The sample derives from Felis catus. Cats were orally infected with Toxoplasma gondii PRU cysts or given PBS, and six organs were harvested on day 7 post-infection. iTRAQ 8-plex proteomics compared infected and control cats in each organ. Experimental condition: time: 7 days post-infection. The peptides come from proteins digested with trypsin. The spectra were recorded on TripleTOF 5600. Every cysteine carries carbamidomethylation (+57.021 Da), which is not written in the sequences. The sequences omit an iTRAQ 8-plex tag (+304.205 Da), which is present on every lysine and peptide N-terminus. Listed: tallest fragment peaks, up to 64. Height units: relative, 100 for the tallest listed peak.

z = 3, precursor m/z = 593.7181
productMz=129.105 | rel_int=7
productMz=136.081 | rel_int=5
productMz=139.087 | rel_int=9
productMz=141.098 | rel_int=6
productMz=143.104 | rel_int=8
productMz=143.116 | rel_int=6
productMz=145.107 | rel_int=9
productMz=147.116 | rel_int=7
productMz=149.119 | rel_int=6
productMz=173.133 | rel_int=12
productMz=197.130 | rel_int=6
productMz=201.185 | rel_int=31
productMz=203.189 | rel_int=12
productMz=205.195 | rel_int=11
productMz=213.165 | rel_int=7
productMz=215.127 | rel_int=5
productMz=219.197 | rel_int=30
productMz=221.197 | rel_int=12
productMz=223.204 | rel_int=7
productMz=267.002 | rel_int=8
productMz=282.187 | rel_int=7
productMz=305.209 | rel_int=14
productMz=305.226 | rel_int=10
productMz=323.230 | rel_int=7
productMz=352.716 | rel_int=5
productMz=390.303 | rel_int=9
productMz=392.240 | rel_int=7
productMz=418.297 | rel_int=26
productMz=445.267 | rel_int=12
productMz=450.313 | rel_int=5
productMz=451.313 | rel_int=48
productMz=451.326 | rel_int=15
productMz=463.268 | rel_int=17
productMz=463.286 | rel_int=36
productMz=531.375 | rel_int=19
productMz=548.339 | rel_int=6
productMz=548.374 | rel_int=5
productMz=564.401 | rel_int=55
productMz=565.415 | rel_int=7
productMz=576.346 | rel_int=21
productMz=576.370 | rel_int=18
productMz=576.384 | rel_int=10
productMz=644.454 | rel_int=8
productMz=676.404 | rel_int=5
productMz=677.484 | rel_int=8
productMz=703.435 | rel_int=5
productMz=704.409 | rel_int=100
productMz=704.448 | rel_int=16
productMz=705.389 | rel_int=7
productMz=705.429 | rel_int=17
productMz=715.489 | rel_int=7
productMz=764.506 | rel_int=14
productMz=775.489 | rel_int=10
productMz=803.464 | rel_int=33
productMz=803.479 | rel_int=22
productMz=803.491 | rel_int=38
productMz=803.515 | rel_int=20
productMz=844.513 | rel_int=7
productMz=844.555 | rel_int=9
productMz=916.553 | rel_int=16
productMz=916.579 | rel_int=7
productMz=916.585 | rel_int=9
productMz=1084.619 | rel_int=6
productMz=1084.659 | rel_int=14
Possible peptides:
1. SALQVLVSILK (99%)
Modifications: only the fixed ones
Precursor error: -9.3 ppm
Bond coverage: 9 of 10
Protein match: Condensin-2 complex subunit D3 (ADAL, A0ABI7X9Z0)
Position in protein: 784-794
Neutral mass: 1778.132 Da
Stretches of unproven order: Q4-V5
Peaks accounted for:
564.40 → y2
451.31 → y1
803.49 → b5
463.29 → b2
576.37 → b3
764.51 → y4
1084.66 → b8-H2O
305.21 → cleaved tag
445.27 → b2-H2O
677.48 → y3
916.58 → b6
392.24 → b1
548.37 → a3